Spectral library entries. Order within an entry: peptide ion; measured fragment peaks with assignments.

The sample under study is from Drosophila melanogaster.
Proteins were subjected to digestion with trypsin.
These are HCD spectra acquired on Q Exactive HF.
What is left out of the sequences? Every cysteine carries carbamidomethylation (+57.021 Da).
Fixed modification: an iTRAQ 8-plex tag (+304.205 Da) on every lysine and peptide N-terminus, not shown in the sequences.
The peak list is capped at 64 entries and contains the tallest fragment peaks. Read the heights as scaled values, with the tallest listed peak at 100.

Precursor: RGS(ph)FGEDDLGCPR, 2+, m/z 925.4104
110.071 6
112.086 16 immonium R-NH3
130.067 8
133.042 8 immonium C(cam)
140.080 9
141.092 8
141.102 7
143.100 12
145.098 3
145.108 12
147.107 9
157.095 3
158.091 8 y(1)-NH3
161.109 10
162.093 7
163.096 11
163.110 8
165.116 3
166.100 16
175.117 18 y(1)
201.181 27
203.182 9
205.188 6
212.138 11
219.191 18
221.192 3
255.143 42 y(2)-NH3
272.169 29 y(2)
305.204 5
348.251 11
415.172 3 y(3)-NH3
419.284 8
444.280 9
451.309 9
461.306 15 b(1)
489.216 4 y(4)
518.329 3 b(2)
585.280 3 y(5)-NH3
587.349 12 b(3)-H3PO4
602.302 66 y(5)
604.301 3
682.285 6
717.329 31 y(6)
832.359 6 y(7)
846.889 4
859.389 6
867.408 10
867.903 18
875.921 7
876.417 72 parent-H3PO4++
876.918 100 parent-H3PO4++ M+1
885.422 23
885.922 33
886.412 7
955.506 3
1018.429 4 y(9)
1035.507 14 b(7)-H3PO4
1036.494 6
1053.506 8
1150.524 18 b(8)-H3PO4
1165.478 3 y(10)
1169.517 3
1291.516 9 y(12)-H3PO4
1320.619 6 b(10)-H3PO4
Confidence: very strong

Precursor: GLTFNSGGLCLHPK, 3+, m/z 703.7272
101.071 9
102.055 12
110.071 100 immonium H
126.055 4
129.102 5
130.068 11
133.043 18 immonium C(cam)
136.075 17
139.086 9
141.092 9
141.102 14
143.100 32
145.100 5
145.109 18
147.109 19
156.076 3
157.061 3
158.081 3
159.103 5
160.087 16
161.110 12
162.094 9
163.098 11
163.111 4
165.118 4
166.101 18
169.098 3
175.119 17
177.114 15
183.112 4
184.095 4
185.091 3
187.107 4
189.114 10
197.127 4
201.183 42
203.183 14
205.190 4
213.086 19
215.121 3
219.193 38
221.193 12
223.201 8
233.130 3
259.093 3
262.148 3
305.208 13 tag ion
348.251 11
362.229 15 b(1)
433.269 22
434.262 3
451.315 30 y(1)
475.314 9 b(2)
546.348 12
547.360 8
548.367 55 y(2)
576.357 5 b(3)
795.387 3
865.330 11
964.389 4
1038.543 9 b(8)
1039.534 5
1151.630 3 b(9)
1311.647 3 b(10)
Confidence: very strong

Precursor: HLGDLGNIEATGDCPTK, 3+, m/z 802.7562
101.071 10
102.055 10 immonium E
110.071 44 immonium H
126.054 9
130.068 57
133.042 11 immonium C(cam)
133.061 10
141.092 26
141.102 29
143.101 51
145.100 27
145.109 28
147.107 29
161.110 29
162.094 10
163.098 12
163.110 13
165.118 9
166.101 17
174.630 8
175.120 9
201.182 100
203.183 13
205.188 12
219.193 76
221.193 36
223.200 9
226.120 9
252.062 9
274.100 11 int. TGD
305.208 30 tag ion
348.251 84
414.275 10 a(1)
418.296 10
420.741 9 b(5)++
442.269 53 b(1)
451.313 82 y(1)
506.281 49 b(7)++
555.350 14 b(2)
627.338 10 b(9)++
649.419 60 y(3)
650.408 21
727.393 26 b(4)
810.450 10
1011.549 13 b(7)
1374.401 11
Confidence: very strong

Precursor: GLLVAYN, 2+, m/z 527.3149
101.070 4
102.054 6
110.070 27
112.086 5
127.074 5
129.101 4
133.060 41 y(1)
136.060 10
136.074 100 immonium Y
139.085 5
141.091 5
141.101 9
143.100 20
145.098 4
145.108 14
147.107 12
152.055 10
155.068 3
157.084 4
157.096 4
158.079 6
159.090 4
160.086 14
161.109 12
162.093 21
163.108 3
165.116 12
166.100 49
174.129 5
175.117 14
185.163 12
188.108 3
201.181 32
203.181 6
205.187 3
207.111 16
207.980 3
213.158 3
219.191 24
221.193 5
223.198 4
228.130 3
280.164 4
296.121 4 y(2)
300.671 3
305.206 6 tag ion
362.228 14 b(1)
451.307 19
475.310 27 b(2)
560.402 4 a(3)
588.394 38 b(3)
687.454 21 b(4)
758.497 5 b(5)
842.405 3
Confidence: strong